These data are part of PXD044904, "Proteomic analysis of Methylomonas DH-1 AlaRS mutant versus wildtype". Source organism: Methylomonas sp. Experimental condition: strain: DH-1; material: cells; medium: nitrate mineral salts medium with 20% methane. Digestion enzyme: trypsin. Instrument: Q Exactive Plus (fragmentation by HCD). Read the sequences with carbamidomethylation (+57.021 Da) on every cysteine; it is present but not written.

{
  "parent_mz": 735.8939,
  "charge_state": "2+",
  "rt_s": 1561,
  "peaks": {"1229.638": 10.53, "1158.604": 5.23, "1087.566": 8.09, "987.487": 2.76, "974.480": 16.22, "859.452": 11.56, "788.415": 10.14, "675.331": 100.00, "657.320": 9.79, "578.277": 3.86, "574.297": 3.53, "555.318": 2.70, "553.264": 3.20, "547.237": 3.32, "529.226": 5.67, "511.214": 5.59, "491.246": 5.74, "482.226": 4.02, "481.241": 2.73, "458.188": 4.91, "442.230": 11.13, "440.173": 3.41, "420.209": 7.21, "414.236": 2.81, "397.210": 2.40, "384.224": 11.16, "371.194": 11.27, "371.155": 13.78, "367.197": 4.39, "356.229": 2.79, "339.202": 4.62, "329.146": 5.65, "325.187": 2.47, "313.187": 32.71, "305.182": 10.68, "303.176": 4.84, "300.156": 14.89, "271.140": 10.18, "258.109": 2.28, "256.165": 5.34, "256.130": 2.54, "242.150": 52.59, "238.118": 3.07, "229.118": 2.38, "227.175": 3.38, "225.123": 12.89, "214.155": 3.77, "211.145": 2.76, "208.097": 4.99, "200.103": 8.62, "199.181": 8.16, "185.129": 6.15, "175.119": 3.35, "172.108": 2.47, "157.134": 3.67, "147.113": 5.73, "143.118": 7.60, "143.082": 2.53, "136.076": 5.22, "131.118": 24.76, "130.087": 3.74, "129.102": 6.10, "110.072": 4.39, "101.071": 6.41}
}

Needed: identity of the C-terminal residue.
Lysine, symbol K.

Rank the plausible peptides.
IQAALDAIPSADSAK
Match probability: 99%

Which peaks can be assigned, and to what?
147.113 y1, 305.182 y3, 420.209 y4, 491.246 y5, 578.277 y6, 675.331 y7, 788.415 y8, 859.452 y9, 974.480 y10, 1087.566 y11, 1158.604 y12, 1229.638 y13, 242.150 b2, 313.187 b3, 384.224 b4, 129.102 y1-H2O, 130.087 y1-NH3, 657.320 y7-H2O, 225.123 b2-NH3, 367.197 b4-NH3, 214.155 a2, 356.229 a4, 143.082 AA internal, 157.134 AL-CO internal, 172.108 QA-CO internal, 185.129 AL internal, 200.103 QA internal, 211.145 IP internal, 229.118 LD internal, 238.118 PSA-H2O internal, 256.130 PSA internal, 256.165 AAL internal, 271.140 QAA internal, 300.156 ALD internal, 371.155 PSAD internal, 371.194 AALD internal, 397.210 DAIP internal, 458.188 PSADS internal, 529.226 PSADSA internal, 101.071 imm Q